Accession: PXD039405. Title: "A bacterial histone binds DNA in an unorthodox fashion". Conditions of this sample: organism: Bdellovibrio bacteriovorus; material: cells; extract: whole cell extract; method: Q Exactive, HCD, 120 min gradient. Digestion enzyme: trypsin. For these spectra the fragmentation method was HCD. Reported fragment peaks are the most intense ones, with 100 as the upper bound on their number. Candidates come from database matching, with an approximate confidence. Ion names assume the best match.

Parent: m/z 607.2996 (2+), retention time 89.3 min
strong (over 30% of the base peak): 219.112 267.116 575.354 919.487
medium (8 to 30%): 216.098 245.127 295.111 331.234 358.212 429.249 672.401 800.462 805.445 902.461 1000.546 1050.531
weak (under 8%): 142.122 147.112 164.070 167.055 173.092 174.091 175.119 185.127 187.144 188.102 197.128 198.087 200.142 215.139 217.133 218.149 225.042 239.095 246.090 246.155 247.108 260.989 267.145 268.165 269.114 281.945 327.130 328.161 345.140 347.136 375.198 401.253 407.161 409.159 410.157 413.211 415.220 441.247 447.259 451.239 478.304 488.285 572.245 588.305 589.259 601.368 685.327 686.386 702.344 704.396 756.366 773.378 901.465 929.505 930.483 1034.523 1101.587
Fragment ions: 147.112 is y1+; 218.149 is y2+; 331.234 is y3+; 478.304 is y4+; 575.354 is y5+; 704.396 is y6+; 805.445 is y7+; 919.487 is y8+; 1050.531 is y9+; 295.111 is b2+; 686.386 is y6-H2O+; 902.461 is y8-NH3+; 451.239 is y8-H2O++; 267.116 is a2+; 185.127 is LA internal; 188.102 is NT-CO internal; 198.087 is NT-H2O internal; 216.098 is NT internal; 217.133 is PF-CO internal; 245.127 is PF internal; 246.090 is MN internal; 327.130 is NTE-H2O internal; 345.140 is NTE internal; 347.136 is MNT internal; 358.212 is PFL internal; 429.249 is PFLA internal
First choice: YMNTEPFLAK 99%
PTMs: none; Molecular formula: C56H84N12O16S; Calculated monoisotopic mass: 1212.5849 Da; Share of listed intensity explained: 56%; Cleavages seen: 9 of 9; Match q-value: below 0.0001; Neutral mass: 1212.585 Da; Order taken from the database: none